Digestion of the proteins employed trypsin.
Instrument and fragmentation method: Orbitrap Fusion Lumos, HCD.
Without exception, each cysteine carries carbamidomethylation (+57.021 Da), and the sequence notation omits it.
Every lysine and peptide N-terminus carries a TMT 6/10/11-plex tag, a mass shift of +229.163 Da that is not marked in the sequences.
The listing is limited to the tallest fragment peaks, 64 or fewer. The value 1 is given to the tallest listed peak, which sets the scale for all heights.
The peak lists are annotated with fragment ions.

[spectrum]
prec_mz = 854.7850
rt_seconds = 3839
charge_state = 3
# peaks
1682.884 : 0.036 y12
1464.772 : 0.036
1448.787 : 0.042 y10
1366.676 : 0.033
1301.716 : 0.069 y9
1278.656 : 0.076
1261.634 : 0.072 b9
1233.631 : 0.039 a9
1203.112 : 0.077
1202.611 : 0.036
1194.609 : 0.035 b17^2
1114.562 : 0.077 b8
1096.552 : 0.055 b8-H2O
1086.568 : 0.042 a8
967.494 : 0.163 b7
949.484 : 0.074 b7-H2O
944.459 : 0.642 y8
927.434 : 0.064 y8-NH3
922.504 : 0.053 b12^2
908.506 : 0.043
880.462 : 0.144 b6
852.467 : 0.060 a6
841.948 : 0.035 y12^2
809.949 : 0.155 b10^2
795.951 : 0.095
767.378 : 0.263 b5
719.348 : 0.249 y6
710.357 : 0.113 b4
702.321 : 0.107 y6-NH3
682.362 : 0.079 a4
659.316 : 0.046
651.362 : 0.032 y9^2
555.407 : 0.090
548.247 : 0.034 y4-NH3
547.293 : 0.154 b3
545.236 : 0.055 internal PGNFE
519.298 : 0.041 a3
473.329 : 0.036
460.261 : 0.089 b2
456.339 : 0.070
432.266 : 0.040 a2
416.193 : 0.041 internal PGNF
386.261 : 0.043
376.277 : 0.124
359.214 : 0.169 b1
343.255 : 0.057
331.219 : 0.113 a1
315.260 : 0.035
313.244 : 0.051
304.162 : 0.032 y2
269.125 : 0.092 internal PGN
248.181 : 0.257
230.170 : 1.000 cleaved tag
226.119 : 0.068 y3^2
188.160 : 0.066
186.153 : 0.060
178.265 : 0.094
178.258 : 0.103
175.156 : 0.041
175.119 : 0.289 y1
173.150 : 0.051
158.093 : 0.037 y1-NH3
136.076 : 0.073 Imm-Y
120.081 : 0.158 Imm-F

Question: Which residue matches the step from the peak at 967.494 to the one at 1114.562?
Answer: Spacing 147.068 -> phenylalanine (F), residue mass 147.068.

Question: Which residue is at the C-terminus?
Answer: Arginine [R].

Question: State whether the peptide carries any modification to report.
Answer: No modification to report.

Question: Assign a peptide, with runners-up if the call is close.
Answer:
- ETSYGLSFFKPQPGNFER (99%)

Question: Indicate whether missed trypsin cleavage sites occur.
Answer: No missed sites.

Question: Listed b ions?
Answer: b1, b2, b3, b4, b5, b6, b7, b8, b9, b10, b12 and b17.